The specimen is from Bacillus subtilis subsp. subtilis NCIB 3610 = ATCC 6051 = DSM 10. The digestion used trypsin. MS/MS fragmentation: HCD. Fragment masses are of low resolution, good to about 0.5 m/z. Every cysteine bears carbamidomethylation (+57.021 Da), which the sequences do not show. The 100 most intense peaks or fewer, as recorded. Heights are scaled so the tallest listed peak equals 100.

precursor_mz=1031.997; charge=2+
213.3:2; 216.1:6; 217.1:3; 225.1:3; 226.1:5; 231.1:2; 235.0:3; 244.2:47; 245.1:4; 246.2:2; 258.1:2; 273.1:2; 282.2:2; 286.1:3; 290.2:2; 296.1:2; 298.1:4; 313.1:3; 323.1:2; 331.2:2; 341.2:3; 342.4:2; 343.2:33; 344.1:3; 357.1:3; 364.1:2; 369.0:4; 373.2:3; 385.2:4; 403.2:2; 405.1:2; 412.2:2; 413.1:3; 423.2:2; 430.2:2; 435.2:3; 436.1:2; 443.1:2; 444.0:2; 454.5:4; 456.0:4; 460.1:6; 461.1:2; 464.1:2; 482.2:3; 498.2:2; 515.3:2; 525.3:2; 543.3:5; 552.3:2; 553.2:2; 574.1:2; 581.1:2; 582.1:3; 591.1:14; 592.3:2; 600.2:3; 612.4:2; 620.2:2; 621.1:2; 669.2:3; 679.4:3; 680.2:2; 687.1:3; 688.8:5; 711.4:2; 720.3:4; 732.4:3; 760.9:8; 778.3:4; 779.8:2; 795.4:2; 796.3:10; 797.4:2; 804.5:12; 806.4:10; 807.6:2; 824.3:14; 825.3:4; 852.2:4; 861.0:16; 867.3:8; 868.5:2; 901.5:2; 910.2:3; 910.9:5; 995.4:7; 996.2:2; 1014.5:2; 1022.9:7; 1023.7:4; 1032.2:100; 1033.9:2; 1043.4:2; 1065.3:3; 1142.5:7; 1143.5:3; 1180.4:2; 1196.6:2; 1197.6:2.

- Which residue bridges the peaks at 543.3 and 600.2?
  Peak-to-peak difference 56.9; matches glycine (G), residue mass 57.0.

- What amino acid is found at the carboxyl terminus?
  R, that is, arginine.

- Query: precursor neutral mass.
  2061.979 Da; that is (m/z − 1.00728) times 2.

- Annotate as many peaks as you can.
  a2	216.1
b2-H2O	226.1
b2	244.2
y2-NH3	273.1
y2	290.2
b3	343.2
y3-H2O	385.2
y3	403.2
y4	460.1
y4 M+1	461.1
a5	515.3
b5-H2O	525.3
b5	543.3
y5	591.1
y5 M+1	592.3
b6	600.2
y11++	688.8
y6	720.3
y13++	760.9
a8	796.3
y14++	804.5
b8-H2O	806.4
b8	824.3
b8 M+1	825.3
y15++	861.0
y7	867.3
y16++	910.9
y8	995.4
y8 M+1	996.2
parent-H2O++	1022.9
y9	1142.5
y9 M+1	1143.5
b11	1196.6

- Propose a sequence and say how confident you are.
  GWVLSGSHPFQFEMGIDR
How sure: secure
Other possibilities: none found

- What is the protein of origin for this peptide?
  Uncharacterized HTH-type transcriptional regulator YbfP (ybfP, O31456), residues 125 to 142.

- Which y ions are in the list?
  y2, y3, y4, y5, y6, y7, y8, y9, y11, y13, y14, y15 and y16.

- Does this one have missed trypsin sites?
  No site was missed.

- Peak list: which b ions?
  b2, b3, b5, b6, b8 and b11.